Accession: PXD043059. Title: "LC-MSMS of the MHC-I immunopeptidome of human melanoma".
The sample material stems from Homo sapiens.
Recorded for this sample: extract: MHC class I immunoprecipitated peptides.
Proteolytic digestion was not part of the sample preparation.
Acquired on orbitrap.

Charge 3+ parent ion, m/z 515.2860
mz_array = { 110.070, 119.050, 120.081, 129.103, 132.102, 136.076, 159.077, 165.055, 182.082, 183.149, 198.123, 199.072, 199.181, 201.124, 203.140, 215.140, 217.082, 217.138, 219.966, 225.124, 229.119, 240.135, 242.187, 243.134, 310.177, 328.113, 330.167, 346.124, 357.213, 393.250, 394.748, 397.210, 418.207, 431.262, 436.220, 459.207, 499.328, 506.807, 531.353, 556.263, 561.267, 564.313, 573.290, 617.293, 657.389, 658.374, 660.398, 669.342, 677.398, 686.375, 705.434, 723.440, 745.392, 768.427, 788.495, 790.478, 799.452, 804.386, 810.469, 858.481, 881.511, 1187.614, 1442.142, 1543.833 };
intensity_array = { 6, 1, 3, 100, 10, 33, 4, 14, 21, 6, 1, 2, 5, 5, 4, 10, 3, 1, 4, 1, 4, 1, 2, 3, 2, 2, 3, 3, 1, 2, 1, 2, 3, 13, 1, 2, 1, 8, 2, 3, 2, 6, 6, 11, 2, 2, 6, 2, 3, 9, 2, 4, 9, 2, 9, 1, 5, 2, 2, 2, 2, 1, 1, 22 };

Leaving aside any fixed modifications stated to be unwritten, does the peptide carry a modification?
Negative.

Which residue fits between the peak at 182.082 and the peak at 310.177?
Between the peaks lies a gap of 128.095, matching lysine (K), for which the residue mass is 128.095.

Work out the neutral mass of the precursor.
That works out to 1542.836 Da: (m/z − 1.00728) × 3.

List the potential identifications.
{"KVESELLKGYSKY": "secure, 99%"}

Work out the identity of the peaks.
imm. Y 136.076, y(1) 182.082, y(2) 310.177, ESE-H2O internal 328.113, SEL internal 330.167, ESE internal 346.124, b(3) 357.213, y(3) 397.210, KGYS internal 436.220, ESEL internal 459.207, b(5)-NH3 556.263, b(5) 573.290, y(5) 617.293, b(6)-NH3 669.342, b(6) 686.375, y(6) 745.392, b(7) 799.452, y(7) 858.481, parent 1543.833

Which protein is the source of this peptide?
Solute carrier family 38 member 6 (SLC38A6, Q8IZM9), residues 310 to 322.

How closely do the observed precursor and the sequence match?
Using the theoretical m/z of 515.2837, one obtains an error of +4.4 ppm.

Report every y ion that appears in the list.
y1, y2, y3, y5, y6 and y7.

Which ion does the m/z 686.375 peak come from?
The identity of the m/z 686.375 peak is b(6): the first 6 residues (KVESEL), charge 1+.